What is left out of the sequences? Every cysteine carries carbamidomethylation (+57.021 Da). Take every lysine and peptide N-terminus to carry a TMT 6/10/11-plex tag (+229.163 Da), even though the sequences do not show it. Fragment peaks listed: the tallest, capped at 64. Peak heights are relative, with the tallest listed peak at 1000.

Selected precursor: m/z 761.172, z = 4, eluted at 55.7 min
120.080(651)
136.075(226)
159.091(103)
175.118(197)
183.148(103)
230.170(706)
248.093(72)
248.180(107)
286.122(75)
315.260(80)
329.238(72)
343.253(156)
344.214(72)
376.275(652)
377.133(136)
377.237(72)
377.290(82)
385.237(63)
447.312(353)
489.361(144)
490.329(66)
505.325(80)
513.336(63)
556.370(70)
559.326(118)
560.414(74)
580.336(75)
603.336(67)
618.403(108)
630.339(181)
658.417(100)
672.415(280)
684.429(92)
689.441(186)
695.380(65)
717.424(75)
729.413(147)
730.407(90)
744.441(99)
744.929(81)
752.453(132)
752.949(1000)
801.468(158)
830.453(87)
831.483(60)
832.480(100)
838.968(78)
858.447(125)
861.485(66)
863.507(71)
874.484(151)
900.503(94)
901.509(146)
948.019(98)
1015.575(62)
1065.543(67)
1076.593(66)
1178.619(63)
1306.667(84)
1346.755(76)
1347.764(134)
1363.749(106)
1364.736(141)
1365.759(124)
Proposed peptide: NVLQFTEEKEAFISEEEIAK (0.99)
Modifications: only the fixed ones
Molecular formula: C129[13C]12H224N27[15N]3O43
Explained intensity: 40%
Backbone bonds with an ion: 10 of 19
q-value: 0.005
Protein: Chromosome alignment-maintaining phosphoprotein 1 (CHAMP1, Q96JM3)
Protein positions: 681-700
Protein's organism: Homo sapiens
Neutral mass: 3040.659 Da
Order not shown by the fragments: V2-L3, T6-E10, I13-E16, E17-I18
Peak annotations:
  230.170 intact tag
  376.275 y_1
  120.080 F immonium
  447.312 y_2
  672.415 y_4-NH3
  689.441 y_4
  801.468 y_5-NH3
  874.484 b_11(2+)
  1365.759 y_10
  948.019 b_12(2+)
  684.429 b_4
  830.453 b_10-NH3(2+)
  838.968 b_10(2+)
  344.214 b_1
  556.370 b_3
  831.483 b_5

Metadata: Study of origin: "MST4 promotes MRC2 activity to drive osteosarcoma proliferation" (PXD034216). Organism(s): Homo sapiens. Experimental condition: strain: SaOS-2; material: osteosarcoma cells; tmt mix: MST4 overexpression and empty vector control, three replicates each. The protein sample was treated with trypsin for digestion. Tandem mass spectra were obtained on Orbitrap Fusion by means of HCD fragmentation.